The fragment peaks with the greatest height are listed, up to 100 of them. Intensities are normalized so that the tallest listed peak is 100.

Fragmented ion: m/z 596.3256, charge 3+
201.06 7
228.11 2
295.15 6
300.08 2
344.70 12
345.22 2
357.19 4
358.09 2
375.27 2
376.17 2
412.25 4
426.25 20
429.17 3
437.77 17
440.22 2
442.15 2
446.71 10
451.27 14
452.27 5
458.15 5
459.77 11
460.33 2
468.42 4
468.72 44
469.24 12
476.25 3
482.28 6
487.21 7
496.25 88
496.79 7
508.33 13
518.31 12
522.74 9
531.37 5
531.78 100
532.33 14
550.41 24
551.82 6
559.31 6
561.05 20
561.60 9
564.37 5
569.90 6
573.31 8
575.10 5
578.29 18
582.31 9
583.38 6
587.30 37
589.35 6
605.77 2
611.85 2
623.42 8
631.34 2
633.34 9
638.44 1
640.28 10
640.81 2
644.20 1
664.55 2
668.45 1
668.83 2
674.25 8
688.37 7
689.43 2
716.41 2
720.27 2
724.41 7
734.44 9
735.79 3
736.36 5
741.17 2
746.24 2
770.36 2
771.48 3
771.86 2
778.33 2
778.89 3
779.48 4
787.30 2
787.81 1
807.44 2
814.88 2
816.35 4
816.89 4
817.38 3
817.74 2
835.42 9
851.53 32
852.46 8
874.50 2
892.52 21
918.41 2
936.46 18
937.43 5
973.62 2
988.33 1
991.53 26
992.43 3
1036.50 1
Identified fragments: 451.27 = y1 +K[+304.2071], 508.33 = y2 +G, 623.42 = y3 +D, 724.41 = y4 +T, 936.46 = y6 +PD, 468.72 = y6++, 550.41 = y7++ +Y, 589.35 = b2 +[+304.2071]-FH, 688.37 = b3 +V, 344.70 = b3++, 851.53 = b4 +Y, 426.25 = b4++, 532.33 = b6++ +PD, 640.28 = b8++ +TD, 459.77 = y6-H2O++, 689.43 = b3 M+1, 852.46 = b4 M+1, 937.43 = y6 M+1
Putative peptide: [+304.2071]-FHVYPDTDGK[+304.2071] (prob. 99%)
Theoretical neutral mass: 1785.9547 Da; Precursor error: +0.2 ppm; Explained intensity: 29%; Bond coverage: 7 of 9; Protein: Zinc metalloproteinase / aureolysin (KY5_6977c, A0A291QKM1); Residues: 684-693; Observed mass: 1785.955 Da

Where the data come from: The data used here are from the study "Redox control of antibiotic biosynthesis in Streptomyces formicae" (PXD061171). Organism: Streptomyces formicae. Sample details: material: whole-cell biomass; medium: SFM agar; time: 5 days growth. Digestion protease: trypsin. Fragmentation was carried out by CID, with Orbitrap Eclipse as the instrument. Fragment m/z values are accurate only to about 0.5.